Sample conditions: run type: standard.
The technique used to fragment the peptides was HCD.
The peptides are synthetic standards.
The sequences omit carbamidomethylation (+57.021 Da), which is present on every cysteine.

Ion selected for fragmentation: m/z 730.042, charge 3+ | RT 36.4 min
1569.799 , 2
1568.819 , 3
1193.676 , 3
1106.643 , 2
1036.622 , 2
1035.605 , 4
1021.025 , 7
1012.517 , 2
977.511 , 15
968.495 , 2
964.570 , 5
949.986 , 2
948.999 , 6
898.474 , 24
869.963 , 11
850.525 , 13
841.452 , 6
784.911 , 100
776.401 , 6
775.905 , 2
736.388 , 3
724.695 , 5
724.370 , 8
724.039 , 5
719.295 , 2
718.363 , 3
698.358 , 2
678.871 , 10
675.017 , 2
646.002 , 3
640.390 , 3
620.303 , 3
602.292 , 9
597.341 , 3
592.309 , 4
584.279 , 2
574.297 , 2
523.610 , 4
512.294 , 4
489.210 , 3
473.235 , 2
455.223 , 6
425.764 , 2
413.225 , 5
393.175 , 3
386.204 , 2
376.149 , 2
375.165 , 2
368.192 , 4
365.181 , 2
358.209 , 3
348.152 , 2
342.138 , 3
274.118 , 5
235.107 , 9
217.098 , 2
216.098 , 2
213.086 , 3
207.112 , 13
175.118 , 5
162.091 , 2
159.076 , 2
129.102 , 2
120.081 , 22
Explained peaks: 784.91 -> y14++, 898.47 -> y17++, 120.08 -> Imm-F, 977.51 -> y19++, 850.53 -> y7, 207.11 -> a2, 869.96 -> y16++, 678.87 -> y12++, 235.11 -> b2, 602.29 -> b7-H2O, 724.37 -> precursor-NH3+++, 1021.03 -> y20++, 776.40 -> y14-NH3++, 841.45 -> y15++, 949.00 -> y18++, 964.57 -> y8, 274.12 -> b3-H2O, 413.23 -> y3, 724.04 -> precursor-H2O+++, 175.12 -> y1, 592.31 -> a7, 512.29 -> y4, 1035.61 -> y9, 620.30 -> b7, 640.39 -> y5, 736.39 -> y13++, 393.18 -> b4, 213.09 -> PD internal, 597.34 -> y11++, 1193.68 -> y11, 1568.82 -> y14, 489.21 -> b6-H2O, 1106.64 -> y10, 375.17 -> b4-H2O, 775.91 -> y14-H2O++, 376.15 -> PDY internal, 217.10 -> b2-H2O, 968.50 -> y19-H2O++, 425.76 -> y7++, 365.18 -> a4, 216.10 -> GTG internal, 159.08 -> GT internal, 1012.52 -> y20-NH3++
Best hit: FSGTGGLPDYSAANPIKVTHR
Reliability: very strong, 99%
Modifications: none
Molecular formula: C97H150N28O30
Calculated mass: 2187.1073 Da
Bonds covered: 18 of 20
Precursor neutral mass: 2187.104 Da
Residues whose order the peaks leave open: P15-I16, T19-H20